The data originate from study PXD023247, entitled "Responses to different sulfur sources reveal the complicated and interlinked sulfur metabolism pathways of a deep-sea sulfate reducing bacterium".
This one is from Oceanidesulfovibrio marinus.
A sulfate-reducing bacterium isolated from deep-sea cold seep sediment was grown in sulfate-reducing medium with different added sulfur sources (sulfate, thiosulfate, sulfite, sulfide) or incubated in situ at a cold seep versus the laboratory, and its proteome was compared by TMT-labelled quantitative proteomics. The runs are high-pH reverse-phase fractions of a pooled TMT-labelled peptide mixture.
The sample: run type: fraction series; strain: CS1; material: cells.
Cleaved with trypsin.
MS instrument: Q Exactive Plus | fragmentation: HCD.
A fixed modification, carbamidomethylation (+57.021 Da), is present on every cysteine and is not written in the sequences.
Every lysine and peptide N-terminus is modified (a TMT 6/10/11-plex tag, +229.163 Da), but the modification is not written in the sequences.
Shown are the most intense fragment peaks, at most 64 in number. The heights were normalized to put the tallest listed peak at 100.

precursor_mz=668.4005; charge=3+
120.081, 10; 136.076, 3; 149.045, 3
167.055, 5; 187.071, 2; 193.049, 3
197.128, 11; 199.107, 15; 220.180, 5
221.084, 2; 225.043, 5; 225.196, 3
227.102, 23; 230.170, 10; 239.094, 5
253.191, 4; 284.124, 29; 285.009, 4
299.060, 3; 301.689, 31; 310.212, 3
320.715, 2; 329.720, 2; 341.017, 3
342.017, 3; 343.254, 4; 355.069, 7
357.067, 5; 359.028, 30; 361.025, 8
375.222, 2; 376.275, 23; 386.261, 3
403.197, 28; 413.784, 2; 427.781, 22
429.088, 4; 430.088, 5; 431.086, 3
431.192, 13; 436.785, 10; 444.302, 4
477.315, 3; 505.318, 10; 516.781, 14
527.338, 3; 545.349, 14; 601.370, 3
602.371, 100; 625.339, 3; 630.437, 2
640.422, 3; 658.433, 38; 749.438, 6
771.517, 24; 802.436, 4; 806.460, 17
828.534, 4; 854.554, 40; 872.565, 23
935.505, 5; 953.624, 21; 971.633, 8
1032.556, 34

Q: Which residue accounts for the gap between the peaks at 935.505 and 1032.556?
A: Spacing 97.051 -> proline (P), residue mass 97.053.

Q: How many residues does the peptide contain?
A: Peptide length = 14 residues.

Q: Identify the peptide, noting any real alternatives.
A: {"ITTLITVPEGFPEK": "almost certain"}

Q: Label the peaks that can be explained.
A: {"376.275": "y1", "505.318": "y2", "602.371": "y3", "301.689": "y3²⁺", "749.438": "y4", "375.222": "y4²⁺", "806.460": "y5", "935.505": "y6", "1032.556": "y7", "516.781": "y7²⁺", "343.254": "b1", "444.302": "b2", "545.349": "b3", "658.433": "b4", "771.517": "b5", "872.565": "b6", "971.633": "b7", "527.338": "b3-H2O", "640.422": "b4-H2O", "854.554": "b6-H2O", "953.624": "b7-H2O", "630.437": "a4", "187.071": "internal-EG", "197.128": "internal-VP", "199.107": "internal-PE-CO", "227.102": "internal-PE", "284.124": "internal-PEG", "431.192": "internal-PEGF", "120.081": "Imm-F", "230.170": "intact tag"}

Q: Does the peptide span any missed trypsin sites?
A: Zero missed sites.

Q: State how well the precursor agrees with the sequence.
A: Calculation gives m/z 668.3992, hence an error of +2.0 ppm.